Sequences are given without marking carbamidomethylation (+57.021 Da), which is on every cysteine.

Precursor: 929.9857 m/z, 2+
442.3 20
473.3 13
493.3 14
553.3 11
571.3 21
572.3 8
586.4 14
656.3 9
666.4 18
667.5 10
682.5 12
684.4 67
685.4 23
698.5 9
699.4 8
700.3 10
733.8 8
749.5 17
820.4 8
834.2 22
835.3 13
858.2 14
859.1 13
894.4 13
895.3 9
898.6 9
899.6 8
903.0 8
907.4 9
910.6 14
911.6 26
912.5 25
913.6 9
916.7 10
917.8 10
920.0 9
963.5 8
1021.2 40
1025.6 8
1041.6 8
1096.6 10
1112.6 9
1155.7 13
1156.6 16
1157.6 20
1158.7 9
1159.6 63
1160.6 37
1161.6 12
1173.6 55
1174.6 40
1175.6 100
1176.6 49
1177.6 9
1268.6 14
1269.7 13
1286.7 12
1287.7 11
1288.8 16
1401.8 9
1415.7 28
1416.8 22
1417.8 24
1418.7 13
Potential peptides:
1. GDLGVEIP(ox)VEEVIFAQK (40%)
Observed mass: 1857.957 Da
Peaks accounted for:
- 442.3: b5
- 493.3: y4
- 553.3: b6-H2O
- 571.3: b6
- 572.3: b6 isotope
- 656.3: a7
- 666.4: b7-H2O
- 667.5: b7-H2O isotope
- 684.4: b7
- 685.4: b7 isotope
- 963.5: y8
- 1025.6: b10
- 1157.6: y10-H2O
- 1158.7: y10-H2O isotope
- 1175.6: y10
- 1176.6: y10 isotope
- 1288.8: y11
- 1417.8: y12
- 1418.7: y12 isotope

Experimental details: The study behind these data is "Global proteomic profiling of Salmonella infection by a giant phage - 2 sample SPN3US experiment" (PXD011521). Proteolysis was carried out with trypsin. Data acquired on LTQ Orbitrap Velos. Low-resolution MS/MS; allow 0.5 m/z on fragment masses.